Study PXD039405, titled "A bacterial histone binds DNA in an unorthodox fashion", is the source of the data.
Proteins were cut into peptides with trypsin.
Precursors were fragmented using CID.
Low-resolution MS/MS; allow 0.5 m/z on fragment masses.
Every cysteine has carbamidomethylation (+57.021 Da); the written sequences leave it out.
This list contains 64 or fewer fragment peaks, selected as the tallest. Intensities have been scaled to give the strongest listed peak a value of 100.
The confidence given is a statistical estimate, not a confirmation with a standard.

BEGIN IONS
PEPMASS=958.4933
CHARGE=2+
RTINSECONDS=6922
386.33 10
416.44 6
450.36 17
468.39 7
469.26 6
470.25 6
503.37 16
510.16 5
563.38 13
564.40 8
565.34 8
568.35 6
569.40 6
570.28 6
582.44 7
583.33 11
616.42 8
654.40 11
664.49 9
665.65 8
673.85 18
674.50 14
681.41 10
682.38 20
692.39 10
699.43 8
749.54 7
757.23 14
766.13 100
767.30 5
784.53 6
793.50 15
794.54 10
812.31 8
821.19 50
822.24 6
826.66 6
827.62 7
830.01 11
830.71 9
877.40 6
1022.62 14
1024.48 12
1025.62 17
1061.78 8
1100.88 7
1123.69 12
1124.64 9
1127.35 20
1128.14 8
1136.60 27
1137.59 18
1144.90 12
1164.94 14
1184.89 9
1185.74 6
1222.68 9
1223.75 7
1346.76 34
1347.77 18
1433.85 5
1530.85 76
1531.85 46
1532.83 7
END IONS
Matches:
* WAQPSPINQTTEIFQR | near certain, 99%
Molecular formula: C86H130N24O26 | Mass error: +6.9 ppm | Share of listed intensity explained: 56% | Protein's organism: Bdellovibrio bacteriovorus | Precursor neutral mass: 1914.972 Da | Residues the ladder does not order: W1-A2, P6-I7, N8-T10, F14-R16
Annotation: {"386.33": "b3", "450.36": "y3", "563.38": "y4", "616.42": "y10-H2O²⁺", "673.85": "y11²⁺", "692.39": "y5", "766.13": "y13²⁺", "793.50": "y6", "821.19": "y14-H2O²⁺", "830.01": "y14²⁺", "1022.62": "y8 or b9", "1123.69": "b10", "1124.64": "b10+i", "1136.60": "y9", "1137.59": "y9+i", "1346.76": "y11", "1347.77": "y11+i", "1433.85": "y12", "1530.85": "y13", "1531.85": "y13+i"}